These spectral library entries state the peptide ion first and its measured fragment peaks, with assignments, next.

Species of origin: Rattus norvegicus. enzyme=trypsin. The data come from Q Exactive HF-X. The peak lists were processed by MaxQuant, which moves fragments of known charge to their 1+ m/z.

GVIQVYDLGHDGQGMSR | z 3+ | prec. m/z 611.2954
101.071 17 Q immonium
110.072 54 H immonium
120.081 21
129.102 100 a2
130.087 14
131.118 23
136.076 69 Y immonium
143.118 20
147.113 24
157.098 27 b2
175.119 35 y1
182.130 11
183.112 16
195.085 9
200.140 23 internal-QV-28
225.122 9
228.136 13 internal-QV
235.151 11
242.149 48 internal-IQ
270.183 15 b3
279.098 22 internal-YD
378.167 19 internal-VYD
395.193 9
450.212 17 y4
529.244 21 y10^2
586.759 16 y11^2
606.290 10
635.293 66 y6
750.324 52 y7
770.357 17
773.839 9
887.383 67 y8
944.400 89 y9
1057.490 14 y10
1058.471 9
1172.526 13 y11
1335.574 39 y12
1335.583 12
1434.656 24 y13
1544.682 19 y14-18
Confidence in the match: 0.99

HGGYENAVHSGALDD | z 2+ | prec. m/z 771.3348
110.072 100 H immonium
138.066 4
167.093 6 a2
195.088 34 b2
216.098 9 internal-SGA
225.098 6 internal-HS
229.119 4 internal-LD
234.098 4 b3-18
249.070 4 y2
252.108 6 b3
329.183 3 internal-SGAL
353.157 6 internal-HSGA
362.155 3 y3
387.176 4 a4
415.173 5 b4
543.326 14
544.206 3
576.762 4
581.272 5
581.747 3
658.256 5 b6
696.297 6 y7-18
701.298 4 a7
704.821 3 b14^2
714.305 17 y7
729.295 14 b7
800.372 9 a8
828.363 31 b8
915.398 3
937.428 5 a9
965.423 20 b9
1007.449 3
1034.433 4
1043.451 4
1052.454 9 b10
1091.467 15 b11-18
1109.476 17 b11
1163.510 4
1180.514 23 b12
1404.619 4
Confidence in the match: 0.99

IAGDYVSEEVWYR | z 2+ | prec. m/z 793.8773
110.072 4
120.081 6
129.102 8
136.076 44 Y immonium
157.134 36 a2
159.092 4 W immonium
175.119 20 y1
185.129 31 b2
201.124 4
235.146 7 internal-YV-28
242.146 7
244.093 17 internal-AGD
251.102 5 internal-DY-28
263.142 6 internal-YV
279.096 4 internal-DY
303.166 4
321.155 7 y2-17
336.118 12 internal-GDY
338.181 11 y2
346.124 6 internal-SEE
357.175 15 b4
379.161 19
407.157 11 internal-AGDY
411.226 4
445.194 6 internal-VSEE
461.206 4
478.227 6
492.246 8
506.224 5
507.236 9 y3-17
524.263 15 y3
623.331 18 y4
752.372 18 y5
881.420 14 y6
968.446 100 y7
1067.516 48 y8
1230.586 15 y9
1231.569 11 b11-18
1402.628 31 y11
1473.661 15 y12
Confidence in the match: 0.99